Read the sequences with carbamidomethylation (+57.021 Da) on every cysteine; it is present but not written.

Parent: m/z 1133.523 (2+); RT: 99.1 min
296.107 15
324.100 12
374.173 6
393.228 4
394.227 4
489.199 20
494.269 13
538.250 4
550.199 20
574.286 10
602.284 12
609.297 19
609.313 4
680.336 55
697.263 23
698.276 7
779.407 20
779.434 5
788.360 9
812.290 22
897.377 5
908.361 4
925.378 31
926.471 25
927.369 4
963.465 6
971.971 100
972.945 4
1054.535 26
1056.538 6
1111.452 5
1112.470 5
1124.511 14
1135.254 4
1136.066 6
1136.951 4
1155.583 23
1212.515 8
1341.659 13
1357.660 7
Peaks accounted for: {"393.228": "y3", "494.269": "y4", "609.297": "y5", "680.336": "y6", "779.407": "y7", "926.471": "y8", "1054.535": "y9", "1155.583": "y10", "1341.659": "y11", "971.971": "y16^2", "324.100": "b2", "550.199": "b4", "697.263": "b5", "812.290": "b6", "925.378": "b7", "1111.452": "b8", "1212.515": "b9", "963.465": "y16-NH3^2", "296.107": "a2", "897.377": "a7", "1124.511": "precursor-H2O^2", "374.173": "int. PEF", "489.199": "int. PEFD", "602.284": "int. PEFDI", "788.360": "int. PEFDIW"}
Putative peptide: CYPEFDIWTQFVADTFAR (99%)
Modifications: only the fixed ones; Molecular formula: C106H144N24O30S; Matched intensity: 86%; Bonds covered: 13 of 17; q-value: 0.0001

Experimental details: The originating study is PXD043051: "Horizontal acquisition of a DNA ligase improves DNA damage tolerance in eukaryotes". The sample was sourced from Adineta vaga. Sample conditions: material: whole animal soluble protein extract. Digestion protease: trypsin. Analysis was carried out on timsTOF Pro.